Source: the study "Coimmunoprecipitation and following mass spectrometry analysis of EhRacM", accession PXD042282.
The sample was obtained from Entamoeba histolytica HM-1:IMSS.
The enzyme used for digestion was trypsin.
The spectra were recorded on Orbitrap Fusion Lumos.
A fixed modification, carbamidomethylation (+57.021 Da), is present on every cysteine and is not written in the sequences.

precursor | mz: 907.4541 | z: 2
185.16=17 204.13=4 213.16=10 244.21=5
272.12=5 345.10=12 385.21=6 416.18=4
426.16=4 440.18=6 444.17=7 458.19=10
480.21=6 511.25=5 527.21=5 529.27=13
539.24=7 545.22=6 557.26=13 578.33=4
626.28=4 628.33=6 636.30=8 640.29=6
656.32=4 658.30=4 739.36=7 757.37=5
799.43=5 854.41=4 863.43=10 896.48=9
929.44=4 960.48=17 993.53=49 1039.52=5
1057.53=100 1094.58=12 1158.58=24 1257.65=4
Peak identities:
185.16	a2
204.13	y2
213.16	b2
272.12	internal GDV
345.10	internal GDGD
385.21	b4
480.21	y4
529.27	y11^2+
539.24	b6-H2O
557.26	b6
628.33	a7
636.30	y6
656.32	b7
739.36	b8-H2O
757.37	b8
799.43	y9-CH4SO
863.43	y9
896.48	y10-CH4SO
960.48	y10
993.53	y11-CH4SO
1039.52	y11-H2O
1057.53	y11
1094.58	y12-CH4SO
1158.58	y12
1257.65	y13
Candidates:
1. VLGDGDVTPPGGLGVM(+15.99)EGK - confident, 99%
Modifications: oxidation on M16
Calculated monoisotopic mass: 1812.8928 Da
Precursor error: +0.5 ppm
Bond coverage: 10 of 18
Order not shown by the fragments: V1-L2, G3-D4, G5-D6, G11-L13, G14-V15, M16-E17, G18-K19